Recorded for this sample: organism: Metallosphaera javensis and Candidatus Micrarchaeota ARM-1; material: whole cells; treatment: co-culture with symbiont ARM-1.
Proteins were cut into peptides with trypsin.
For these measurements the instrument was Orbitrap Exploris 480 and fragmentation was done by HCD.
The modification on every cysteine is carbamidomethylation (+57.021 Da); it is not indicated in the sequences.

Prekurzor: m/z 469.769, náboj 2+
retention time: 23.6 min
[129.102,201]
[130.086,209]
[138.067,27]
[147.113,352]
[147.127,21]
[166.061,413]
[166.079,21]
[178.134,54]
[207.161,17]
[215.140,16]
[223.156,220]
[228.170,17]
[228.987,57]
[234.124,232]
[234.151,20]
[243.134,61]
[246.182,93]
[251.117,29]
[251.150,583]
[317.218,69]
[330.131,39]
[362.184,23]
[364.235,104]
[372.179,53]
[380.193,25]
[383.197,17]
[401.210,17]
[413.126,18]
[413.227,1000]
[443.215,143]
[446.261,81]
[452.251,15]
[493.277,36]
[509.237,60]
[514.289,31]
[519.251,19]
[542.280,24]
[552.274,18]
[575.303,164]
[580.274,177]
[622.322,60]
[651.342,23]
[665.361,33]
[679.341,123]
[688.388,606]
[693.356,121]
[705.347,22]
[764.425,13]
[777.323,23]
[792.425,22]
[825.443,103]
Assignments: 147.113 = y1+, 317.218 = y3+, 825.443 = y7+, 413.227 = y7++, 243.134 = b2+, 380.193 = b3+, 509.237 = b4+, 622.322 = b5+, 679.341 = b6+, 792.425 = b7+, 129.102 = y1-H2O+, 130.086 = y1-NH3+, 362.184 = b3-H2O+, 215.140 = a2+, 651.342 = a6+
Top candidate: IEHELGLK, 99%
Formula: C42H71N11O13
Monoisotopic mass: 937.5233 Da
Bonds covered: 7 of 7